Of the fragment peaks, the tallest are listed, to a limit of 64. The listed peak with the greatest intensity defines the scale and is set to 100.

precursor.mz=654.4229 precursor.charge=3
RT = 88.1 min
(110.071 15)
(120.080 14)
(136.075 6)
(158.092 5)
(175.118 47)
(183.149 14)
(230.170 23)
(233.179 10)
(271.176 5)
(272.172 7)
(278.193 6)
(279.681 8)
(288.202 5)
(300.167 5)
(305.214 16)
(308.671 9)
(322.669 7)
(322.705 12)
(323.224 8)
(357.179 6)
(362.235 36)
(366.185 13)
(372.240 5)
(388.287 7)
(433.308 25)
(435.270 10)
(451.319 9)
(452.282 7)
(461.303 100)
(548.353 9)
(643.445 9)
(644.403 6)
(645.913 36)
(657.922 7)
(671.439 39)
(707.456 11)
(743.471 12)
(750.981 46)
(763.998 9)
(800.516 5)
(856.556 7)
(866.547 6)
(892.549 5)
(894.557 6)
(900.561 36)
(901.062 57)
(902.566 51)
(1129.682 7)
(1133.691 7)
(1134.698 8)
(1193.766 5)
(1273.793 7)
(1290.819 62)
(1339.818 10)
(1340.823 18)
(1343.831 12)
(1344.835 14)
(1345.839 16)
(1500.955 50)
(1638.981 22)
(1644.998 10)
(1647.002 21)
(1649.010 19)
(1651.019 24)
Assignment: [+304.2071]-GVPIPNK[+304.2071]VIFIR
Chance of being right: 99%
Also possible: nothing close
Precursor error: -0.7 ppm
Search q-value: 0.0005
Protein match: Alpha-2-macroglobulin (A2M, P01023)
Taxon: Homo sapiens
Peak labels: 175.118 is y1; 288.202 is y2; 435.270 is y3; 548.353 is y4; 1193.766 is y7; 1290.819 is y8; 645.913 is y8^2+; 1500.955 is y10; 750.981 is y10^2+; 800.516 is y11^2+; 362.235 is b1; 461.303 is b2; 671.439 is b4; 657.922 is b7^2+; 707.456 is b8^2+; 763.998 is b9^2+; 158.092 is y1-NH3; 271.176 is y2-NH3; 1273.793 is y8-NH3; 433.308 is a2; 643.445 is a4; 644.403 is int(PNK[+304.2071]); 743.471 is int(PNK[+304.2071]V); 856.556 is int(PNK[+304.2071]VI); 120.080 is imm F; 305.214 is intact tag

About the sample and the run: The specimen is from Homo sapiens. The proteins were cleaved with trypsin. Fragmentation: HCD; instrument: Orbitrap Exploris 480.